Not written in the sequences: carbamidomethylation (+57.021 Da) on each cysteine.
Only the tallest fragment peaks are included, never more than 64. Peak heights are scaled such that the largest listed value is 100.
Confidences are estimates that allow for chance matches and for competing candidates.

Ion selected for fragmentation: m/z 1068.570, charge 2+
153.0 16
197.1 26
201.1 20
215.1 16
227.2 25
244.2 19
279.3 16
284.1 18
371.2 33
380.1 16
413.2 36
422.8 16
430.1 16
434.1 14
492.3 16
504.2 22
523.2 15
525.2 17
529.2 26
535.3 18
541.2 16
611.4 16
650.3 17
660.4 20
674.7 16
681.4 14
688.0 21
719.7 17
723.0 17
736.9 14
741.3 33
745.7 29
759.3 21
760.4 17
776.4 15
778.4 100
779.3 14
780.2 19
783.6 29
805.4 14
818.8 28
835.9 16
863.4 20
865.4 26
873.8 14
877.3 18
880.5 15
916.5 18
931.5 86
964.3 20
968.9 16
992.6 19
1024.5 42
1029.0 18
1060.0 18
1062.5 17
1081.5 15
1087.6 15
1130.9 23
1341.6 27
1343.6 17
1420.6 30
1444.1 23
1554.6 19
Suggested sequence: QTAEIIHSYLDSPPPVQIK
Confidence in the match: fairly confident, 90%
Next best: none found
Modifications: none
Calculated monoisotopic mass: 2135.1263 Da
Intensity explained: 28%
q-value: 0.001
From protein: Phosphoglycerate mutase (Tery_2181, Q113B2)
Location: 63-81
Measured neutral mass: 2135.125 Da
Matched peaks:
  284.1 b3-NH3
  371.2 y3-NH3
  413.2 b4-NH3
  430.1 b4
  525.2 b5-H2O
  681.4 y6
  741.3 y13++
  776.4 b7-NH3
  778.4 y7
  779.3 y7 M+1
  863.4 b8-NH3
  865.4 y8
  880.5 b8
  1341.6 b12-NH3
  1343.6 y12

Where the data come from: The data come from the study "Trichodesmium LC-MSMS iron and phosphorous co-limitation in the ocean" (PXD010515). The sample was prepared from Trichodesmium erythraeum IMS101. Sample details: strain: IMS101. The protease here was trypsin. Data acquired on Orbitrap Fusion. Fragment m/z values are accurate only to about 0.5.